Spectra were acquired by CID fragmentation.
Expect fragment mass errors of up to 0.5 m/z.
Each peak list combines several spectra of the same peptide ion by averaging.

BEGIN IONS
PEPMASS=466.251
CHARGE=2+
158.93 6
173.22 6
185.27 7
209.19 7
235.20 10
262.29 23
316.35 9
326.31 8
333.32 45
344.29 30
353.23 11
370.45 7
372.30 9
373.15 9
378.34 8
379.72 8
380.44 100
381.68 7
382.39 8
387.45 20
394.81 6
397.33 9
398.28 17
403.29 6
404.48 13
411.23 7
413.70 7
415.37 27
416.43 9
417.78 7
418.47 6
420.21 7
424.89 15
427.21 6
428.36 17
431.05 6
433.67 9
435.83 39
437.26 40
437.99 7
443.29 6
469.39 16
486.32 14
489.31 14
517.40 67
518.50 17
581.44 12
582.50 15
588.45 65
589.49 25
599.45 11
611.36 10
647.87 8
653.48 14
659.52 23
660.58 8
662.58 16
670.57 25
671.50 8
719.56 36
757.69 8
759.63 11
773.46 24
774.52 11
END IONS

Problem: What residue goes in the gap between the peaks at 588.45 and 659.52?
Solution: The peaks are 71.07 apart, matching alanine (A) with residue mass 71.04.

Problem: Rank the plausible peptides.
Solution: SANAAALASR - 0.99

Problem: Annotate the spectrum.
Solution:
* 262.29 = y2
* 333.32 = y3
* 517.40 = y5
* 588.45 = y6
* 659.52 = y7
* 773.46 = y8
* 387.45 = y8(2+)
* 344.29 = b4
* 415.37 = b5
* 486.32 = b6
* 599.45 = b7
* 670.57 = b8
* 428.36 = y4-18
* 326.31 = b4-18
* 397.33 = b5-18
* 398.28 = b5-17
* 469.39 = b6-17
* 581.44 = b7-18
* 582.50 = b7-17
* 653.48 = b8-17
* 316.35 = a4 or y3-17
* 416.43 = b5 iso1
* 518.50 = y5 iso1
* 589.49 = y6 iso1
* 660.58 = y7 iso1
* 671.50 = b8 iso1
* 774.52 = y8 iso1

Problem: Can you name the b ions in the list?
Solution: b4, b5, b6, b7 and b8.

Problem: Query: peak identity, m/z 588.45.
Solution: mz=588.45; ion=y6; description=the last 6 residues (AALASR), charge 1+

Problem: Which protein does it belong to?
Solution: 5-methyltetrahydropteroyltriglutamate--homocysteine methyltransferase 1 (MS1, O50008), residues 378 to 387.

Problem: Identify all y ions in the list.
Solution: y2, y3, y5, y6, y7 and y8.